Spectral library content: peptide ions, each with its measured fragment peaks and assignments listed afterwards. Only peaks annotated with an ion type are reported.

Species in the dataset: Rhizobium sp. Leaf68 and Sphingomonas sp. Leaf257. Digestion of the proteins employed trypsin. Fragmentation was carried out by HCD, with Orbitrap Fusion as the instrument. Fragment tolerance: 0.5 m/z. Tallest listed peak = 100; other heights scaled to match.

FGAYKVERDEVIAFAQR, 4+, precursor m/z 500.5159
120.10	100 = imm(F)
136.05	10 = imm(Y)
175.15	20 = y1
177.07	5 = a2
187.62	4 = y3++
205.13	16 = b2
261.28	12 = y4++
276.14	17 = b3
286.17	9 = y2-NH3
303.18	20 = y2
357.24	7 = y3-NH3
374.25	69 = y3
375.19	14 = y3 13C
411.27	8 = a4
521.32	81 = y4
522.34	21 = y4 13C
524.87	10 = y9++ or b9-H2O++
534.04	15 = b9++
592.35	61 = y5
593.31	24 = y5 13C
598.50	87 = b10++
648.02	87 = b11++
667.47	5 = y11++
704.56	19 = b12++
705.42	9 = y6
717.09	14 = y12++
781.14	6 = y13++
Confidence: 0.99

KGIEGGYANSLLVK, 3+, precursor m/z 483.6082
129.09	22 = y1-H2O
136.07	100 = imm(Y)
147.14	27 = y1
228.21	5 = y2-H2O
246.20	18 = y2
271.24	5 = a3
299.20	7 = b3
341.25	7 = y3-H2O
359.31	22 = y3
410.23	5 = b4-H2O
411.15	11 = b4-NH3
428.28	17 = b4
429.20	5 = b4 13C
472.38	11 = y4
524.28	18 = b6-H2O
541.36	5 = y5-H2O
542.31	66 = b6
543.31	7 = b6 13C
559.44	26 = y5
655.47	7 = y6-H2O
656.46	15 = y6-NH3
657.43	5 = y6-NH3 13C
673.44	44 = y6
674.43	9 = y6 13C
687.38	9 = b7-H2O
705.37	67 = b7
706.36	14 = b7 13C
727.44	14 = y7-NH3
744.51	22 = y7
745.49	5 = y7 13C
776.42	12 = b8
Confidence: 0.99

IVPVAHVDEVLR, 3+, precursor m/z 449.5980
110.23	8 = imm(H)
158.09	4 = y1-NH3
175.11	21 = y1
185.18	100 = a2
213.19	21 = b2
271.17	4 = y2-NH3
288.19	6 = y2
310.26	11 = b3
379.02	39 = y10+++
387.26	12 = y3
388.26	4 = y3 13C
434.46	87 = y7++
470.01	58 = y8++
516.33	34 = y4
517.35	10 = y4 13C
519.57	23 = y9++
568.16	62 = y10++
631.37	66 = y5
632.38	29 = y5 13C
730.44	65 = y6
731.44	38 = y6 13C
867.51	26 = y7
938.53	32 = y8
1037.59	3 = y9
Confidence: 0.99

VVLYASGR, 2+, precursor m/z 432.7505
136.12	9 = imm(Y)
157.13	2 = y1-H2O
158.05	6 = y1-NH3
171.14	88 = a2
175.08	5 = y1
199.08	48 = b2
215.13	7 = y2-NH3
277.14	9 = y5++
302.15	7 = y3-NH3
312.20	5 = b3
319.21	9 = y3
373.20	7 = y4-NH3
390.20	43 = y4
391.22	3 = y4 13C
535.31	2 = y5-H2O
536.21	3 = y5-NH3
553.26	65 = y5
554.18	4 = y5 13C
648.38	6 = y6-H2O
649.33	9 = y6-NH3
650.35	4 = y6-NH3 13C
666.42	100 = y6
667.37	9 = y6 13C
765.50	5 = y7
766.35	2 = y7 13C
Confidence: 0.99

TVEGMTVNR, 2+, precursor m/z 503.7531
173.18	100 = a2
175.08	6 = y1
201.11	26 = b2
272.16	3 = y2-NH3
289.16	6 = y2
388.18	5 = y3
472.33	3 = y4-NH3
489.28	12 = y4
490.09	2 = y4 13C
620.37	4 = y5
677.36	33 = y6
678.40	6 = y6 13C
788.37	7 = y7-H2O
806.41	62 = y7
807.36	10 = y7 13C
Confidence: 0.99

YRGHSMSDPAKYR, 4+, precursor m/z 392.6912
136.08	21 = imm(Y)
157.09	6 = y1-H2O
175.16	33 = y1
257.58	24 = b4++
269.22	7 = y4++
292.31	30 = a2 or b5-H2O++
301.28	61 = b5++
303.13	11 = b2-NH3
317.68	89 = y5++
321.13	10 = y2-NH3
338.20	44 = y2
349.28	5 = a3
357.78	18 = b6-H2O++
366.79	13 = b6++
377.09	7 = b3
401.27	26 = b7-H2O++
410.31	18 = b7++
458.82	55 = b8-H2O++
466.32	76 = y3
467.57	61 = b8++
486.26	21 = a4
514.26	40 = b4
515.26	10 = b4 13C
520.29	9 = y4-NH3
537.31	100 = y4
538.31	25 = y4 13C
583.28	12 = b5-H2O
601.28	22 = b5
602.24	7 = b5 13C
634.45	28 = y5
635.41	9 = y5 13C
934.43	6 = b8
Confidence: 0.99